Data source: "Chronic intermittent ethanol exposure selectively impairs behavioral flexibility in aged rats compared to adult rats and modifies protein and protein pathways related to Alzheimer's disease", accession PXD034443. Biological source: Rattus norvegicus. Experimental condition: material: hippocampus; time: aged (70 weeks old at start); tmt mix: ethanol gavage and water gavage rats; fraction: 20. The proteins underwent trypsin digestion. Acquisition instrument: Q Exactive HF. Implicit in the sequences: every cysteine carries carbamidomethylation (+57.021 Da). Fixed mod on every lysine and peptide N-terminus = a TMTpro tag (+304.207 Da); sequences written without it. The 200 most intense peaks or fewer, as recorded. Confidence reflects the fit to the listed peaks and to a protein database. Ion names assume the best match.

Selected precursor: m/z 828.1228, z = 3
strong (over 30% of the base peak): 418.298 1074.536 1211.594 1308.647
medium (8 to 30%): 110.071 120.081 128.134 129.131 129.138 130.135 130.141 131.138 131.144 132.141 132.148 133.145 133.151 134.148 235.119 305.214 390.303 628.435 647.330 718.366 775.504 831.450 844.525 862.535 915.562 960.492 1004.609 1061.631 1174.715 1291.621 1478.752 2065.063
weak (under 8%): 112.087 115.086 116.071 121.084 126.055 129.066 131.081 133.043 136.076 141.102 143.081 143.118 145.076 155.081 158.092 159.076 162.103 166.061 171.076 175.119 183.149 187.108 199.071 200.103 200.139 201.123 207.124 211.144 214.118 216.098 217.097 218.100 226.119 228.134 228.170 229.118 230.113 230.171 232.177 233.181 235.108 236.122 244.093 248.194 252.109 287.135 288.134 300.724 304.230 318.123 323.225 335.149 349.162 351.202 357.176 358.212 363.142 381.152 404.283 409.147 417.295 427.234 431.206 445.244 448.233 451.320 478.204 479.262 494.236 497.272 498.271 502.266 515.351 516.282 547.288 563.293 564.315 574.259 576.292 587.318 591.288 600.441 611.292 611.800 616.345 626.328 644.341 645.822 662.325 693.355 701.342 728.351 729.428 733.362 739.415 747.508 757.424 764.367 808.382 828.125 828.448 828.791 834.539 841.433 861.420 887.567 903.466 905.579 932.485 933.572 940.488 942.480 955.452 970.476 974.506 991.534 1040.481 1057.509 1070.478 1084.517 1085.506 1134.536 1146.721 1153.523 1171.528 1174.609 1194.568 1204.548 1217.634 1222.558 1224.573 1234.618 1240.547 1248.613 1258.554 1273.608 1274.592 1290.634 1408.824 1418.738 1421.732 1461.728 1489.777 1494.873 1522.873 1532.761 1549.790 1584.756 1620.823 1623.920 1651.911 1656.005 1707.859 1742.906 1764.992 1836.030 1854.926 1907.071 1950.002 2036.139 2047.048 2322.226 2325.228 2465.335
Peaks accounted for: 110.07 [imm. H], 112.09 [imm. R-NH3], 115.09 [int(AA-CO)], 120.08 [imm. F], 121.08 [imm. F+i], 128.13 [reporter ion], 129.07 [int(AG)], 129.13 [reporter ion], 129.14 [reporter ion], 130.14 [reporter ion], 130.14 [reporter ion], 131.08 [int(SA-CO)], 131.14 [reporter ion], 131.14 [reporter ion], 132.14 [reporter ion], 132.15 [reporter ion], 133.04 [imm. C(cam)], 133.15 [reporter ion], 133.15 [reporter ion], 134.15 [reporter ion], 143.08 [int(AA)], 158.09 [y1-NH3], 159.08 [int(SA)], 175.12 [y1], 183.15 [int(PI-CO)], 200.10 [int(AQ)], 207.12 [int(PH-CO)], 211.14 [int(PI)], 216.10 [int(NE-CO)], 217.10 [int(FS-H2O)], 218.10 [int(FS-H2O)+i], 230.11 [int(SAA)], 235.11 [int(FS)], 235.12 [int(PH)], 236.12 [int(PH)+i], 244.09 [int(NE)], 252.11 [int(HN)], 287.14 [int(SAAG)], 305.21 [whole tag], 318.12 [y2-NH3], 335.15 [y2], 349.16 [int(PHN)], 357.18 [int(NEI)], 358.21 [int(PIF)], 363.14 [int(HNE-H2O)], 381.15 [int(HNE)], 390.30 [a1], 418.30 [b1], 431.21 [y3-NH3], 445.24 [int(PIFS)], 448.23 [y3], 478.20 [int(PHNE)], 494.24 [int(HNEI)], 515.35 [b2], 516.28 [int(PIFSA)], 576.29 [y4], 587.32 [int(PIFSAA)], 591.29 [int(PHNEI)], 600.44 [a3], 628.44 [b3], 645.82 [y11-H2O²⁺], 647.33 [y5], 662.33 [int(PHNEIA)], 701.34 [y6-NH3], 718.37 [y6], 747.51 [a4], 775.50 [b4], 828.13 [precursor³⁺], 831.45 [y7], 834.54 [a5], 844.53 [b5-H2O], 862.54 [b5], 905.58 [a6], 915.56 [b6-H2O], 933.57 [b6], 942.48 [y8-H2O], 960.49 [y8], 1004.61 [b7], 1057.51 [y9-NH3], 1061.63 [b8], 1074.54 [y9], 1146.72 [a9], 1174.72 [b9], 1194.57 [y10-NH3], 1211.59 [y10], 1290.63 [y11-H2O], 1291.62 [y11-NH3], 1308.65 [y11], 1408.82 [b11], 1421.73 [y12], 1461.73 [y13-NH3], 1478.75 [y13], 1494.87 [a12], 1522.87 [b12], 1532.76 [y14-NH3], 1549.79 [y14], 1620.82 [y15], 1623.92 [a13], 1651.91 [b13], 1707.86 [y16], 1764.99 [b14], 1836.03 [b15], 1854.93 [y17], 1907.07 [b16], 1950.00 [y18-H2O], 2047.05 [y19-H2O], 2065.06 [y19]
Rank 1: IPIFSAAGLPHNEIAAQICR
Posterior probability: 0.99
Could also be: nothing close
Mods: only the fixed ones; Formula: C105[13C]7H181N29[15N]2O30S; Theoretical neutral mass: 2481.3487 Da; Error: -0.9 ppm; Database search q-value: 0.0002